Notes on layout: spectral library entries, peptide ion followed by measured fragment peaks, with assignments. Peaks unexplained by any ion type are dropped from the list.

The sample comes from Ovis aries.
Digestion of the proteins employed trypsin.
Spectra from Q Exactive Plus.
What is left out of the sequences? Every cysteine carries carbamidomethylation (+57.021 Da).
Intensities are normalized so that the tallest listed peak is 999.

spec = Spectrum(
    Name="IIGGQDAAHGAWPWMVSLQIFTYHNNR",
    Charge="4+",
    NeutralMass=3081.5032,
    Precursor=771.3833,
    MZ=[1905.938,1622.813,1491.770,1474.748,1392.704,1375.680,1305.670,1192.586,1177.568,1175.564,1174.571,1149.573,1064.522,1047.503,991.497,934.413,804.374,703.326,697.357,696.852,601.276,588.286,540.263,523.236,514.248,476.223,452.202,415.179,403.204,329.182,289.162,284.139,256.144,242.150,227.175],
    relInt=[96,174,332,65,741,157,311,810,186,203,63,57,999,78,127,138,608,381,56,55,62,95,380,116,117,86,59,240,214,111,55,431,221,110,232],
    label=["y15","y13","y12","y12-NH3","y11","y11-NH3","y10","y9","b12","y9-NH3","y9-H2O","a12","y8","y8-NH3","b11","y7-NH3","y6","y5","y11++ iso1","y11++","internal PWMVS","y9-NH3++","y4","y4-NH3","internal PWMV","y7++","internal HGAW","internal PWM","y3","internal SLQ","y2","internal WP","internal WP-CO","internal LQ","b2"]
)
Confidence: very high

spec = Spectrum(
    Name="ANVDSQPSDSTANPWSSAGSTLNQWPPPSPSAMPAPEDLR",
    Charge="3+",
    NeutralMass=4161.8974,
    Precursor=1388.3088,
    MZ=[1858.893,1747.851,1561.768,1543.763,1464.716,1367.663,1183.578,1173.510,1086.516,999.493,928.453,797.414,781.387,732.861,684.332,629.325,615.270,598.248,597.265,592.295,571.252,487.214,403.231,400.183,379.197,288.203,285.156],
    relInt=[25,73,999,48,287,256,225,26,30,41,83,357,368,294,37,105,62,29,28,32,21,28,21,24,67,271,23],
    label=["y17-NH3","y16","y15","y15-H2O","y14","y13","y11","b12","y10","y9","y8","y7","y15++","y14++","y13++","y5","b6","b6-NH3","b6-H2O","y11++","internal PSPSAM","b5","y3","b4","internal PPPS","y2","b3"]
)
Confidence: very high

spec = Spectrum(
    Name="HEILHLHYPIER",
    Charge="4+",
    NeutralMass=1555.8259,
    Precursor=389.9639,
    MZ=[743.419,715.425,677.360,630.334,602.340,514.298,497.272,493.275,440.742,417.245,380.192,364.234,362.182,315.671,304.161,287.134,286.150,267.109,257.652,251.150,243.133,239.113,223.155,215.139,211.144,183.149,175.119,158.092,136.076,110.071],
    relInt=[224,109,56,185,77,497,42,123,99,281,117,36,89,54,222,49,34,132,122,67,43,36,72,65,39,96,311,37,689,999],
    label=["b6","a6","y5","b5","a5","y4","y4-NH3","b4","b7++","y3","b3","internal ILH","b3-H2O","b5++","y2","y2-NH3","y2-H2O","b2","y4++","internal LH","internal EI","a2","internal LH-CO","internal EI-CO","internal PI","internal PI-CO","y1","y1-NH3","imm. Y","imm. H"]
)
Confidence: very high